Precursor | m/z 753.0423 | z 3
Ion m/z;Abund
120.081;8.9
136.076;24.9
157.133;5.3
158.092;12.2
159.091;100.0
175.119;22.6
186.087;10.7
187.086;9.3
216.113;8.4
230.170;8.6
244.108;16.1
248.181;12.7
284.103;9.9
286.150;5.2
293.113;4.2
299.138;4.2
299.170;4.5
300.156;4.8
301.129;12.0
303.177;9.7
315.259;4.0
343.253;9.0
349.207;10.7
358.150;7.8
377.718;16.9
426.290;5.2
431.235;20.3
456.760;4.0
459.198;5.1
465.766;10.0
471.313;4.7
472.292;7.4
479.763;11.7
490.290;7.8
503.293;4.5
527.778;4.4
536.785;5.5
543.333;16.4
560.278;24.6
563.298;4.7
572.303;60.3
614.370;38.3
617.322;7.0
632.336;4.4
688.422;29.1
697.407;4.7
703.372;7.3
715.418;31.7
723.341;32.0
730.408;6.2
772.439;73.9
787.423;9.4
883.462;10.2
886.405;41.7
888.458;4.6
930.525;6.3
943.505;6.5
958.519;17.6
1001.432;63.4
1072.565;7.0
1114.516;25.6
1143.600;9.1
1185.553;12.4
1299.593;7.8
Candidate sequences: {"(+229.16)-IEAATGWNALDYYEQQR": "99%"}
Mods: a TMT 6/10/11-plex tag on the N-terminus
Molecular formula: C98[13C]4H150N25[15N]O32
Calculated monoisotopic mass: 2256.1014 Da
Precursor error: +1.6 ppm
Source protein: Alanine--tRNA ligase (alaS, A0ABX6NMT4)
Residues: 704-720
Order not fixed by the main ion series: none
Fragment ions: immonium W (159.091), b_6 (772.439), y_7 (1001.432), y_6 (886.405), b_4 (614.370), y_5 (723.341), b_5 (715.418), y_8 (1114.516), immonium Y (136.076), y_4 (560.278), y_1 (175.119), y_3 (431.235), b_7 (958.519), b_3 (543.333), internal GW (244.108), y_9 (1185.553), y_1-NH3 (158.092), internal WN (301.129), internal NA (186.087), y_2 (303.177), b_9 (1143.600), b_1 (343.253), tag ion (230.170), internal GW-CO (216.113), y_10 (1299.593), internal GWN (358.150), b_2 (472.292), b_8 (1072.565), a_7 (930.525), y_2-NH3 (286.150), internal TGWN (459.198), internal ALD (300.156), b_5-H2O (697.407), internal NAL (299.170), internal YE (293.113), a_1 (315.259)

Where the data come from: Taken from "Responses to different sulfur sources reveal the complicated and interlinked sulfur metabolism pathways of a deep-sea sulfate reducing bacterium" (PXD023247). The sample was taken from Oceanidesulfovibrio marinus. Conditions of this sample: run type: fraction series; strain: CS1; material: cells. Protein cleavage by trypsin. Instrument = Q Exactive Plus; fragmentation = HCD.